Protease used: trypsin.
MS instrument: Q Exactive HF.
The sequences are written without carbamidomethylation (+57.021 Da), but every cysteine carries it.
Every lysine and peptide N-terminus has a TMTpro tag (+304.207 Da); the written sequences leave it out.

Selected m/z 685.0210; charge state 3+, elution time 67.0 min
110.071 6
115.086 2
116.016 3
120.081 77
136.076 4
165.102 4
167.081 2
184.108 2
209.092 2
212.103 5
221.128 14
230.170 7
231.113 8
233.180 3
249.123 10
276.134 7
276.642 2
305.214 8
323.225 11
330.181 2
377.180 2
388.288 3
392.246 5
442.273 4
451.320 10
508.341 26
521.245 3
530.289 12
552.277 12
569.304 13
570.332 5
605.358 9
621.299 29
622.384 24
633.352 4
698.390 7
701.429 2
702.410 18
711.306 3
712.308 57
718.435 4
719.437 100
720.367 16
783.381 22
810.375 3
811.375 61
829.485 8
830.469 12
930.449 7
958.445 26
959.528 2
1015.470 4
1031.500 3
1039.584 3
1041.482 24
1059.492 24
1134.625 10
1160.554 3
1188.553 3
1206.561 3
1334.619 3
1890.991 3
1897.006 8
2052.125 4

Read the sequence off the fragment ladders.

A precursor at m/z 685.0210 with charge 3+ means a neutral mass of 2052.041 Da.

y ladder from the C-terminus, baseline water + proton = 19.018:
y1 451.320: +432.302 = K(+304.21)
y2 508.341: +57.021 = G
y3 622.384: +114.043 = N
y4 719.437: +97.053 = P
Final y -> MH+: 1333.61 = an unread stretch

Series: b; read from: N-terminus; start: a proton (1.007):
b1 392.246: +391.239 = S with the terminal +304.21
b2 552.277: +160.031 = C(+57.02)
b3 712.308: +160.031 = C(+57.02)
b4 811.375: +99.067 = V
b5 958.445: +147.070 = F
b6 1059.492: +101.047 = T
b7 1206.561: +147.069 = F
b8 1334.619: +128.058 = Q

The matched peptide is SCCVFTFQPNGK, calculated mass 2052.042 Da.

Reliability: near certain, 99%
Interpreted peaks:
m/z 451.320: y1
m/z 508.341: y2
m/z 622.384: y3
m/z 719.437: y4
m/z 392.246: b1
m/z 552.277: b2
m/z 712.308: b3
m/z 811.375: b4
m/z 958.445: b5
m/z 1059.492: b6
m/z 1206.561: b7
m/z 1334.619: b8
m/z 605.358: y3-NH3
m/z 701.429: y4-H2O
m/z 702.410: y4-NH3
m/z 830.469: y5-NH3
m/z 1041.482: b6-H2O
m/z 1188.553: b7-H2O
m/z 783.381: a4
m/z 930.449: a5
m/z 1031.500: a6
m/z 184.108: internal PN-CO
m/z 212.103: internal PN
m/z 221.128: internal FT-CO
m/z 231.113: internal FT-H2O
m/z 249.123: internal FT
m/z 276.134: internal FQ
m/z 377.180: internal TFQ
m/z 120.081: immonium F
m/z 305.214: cleaved tag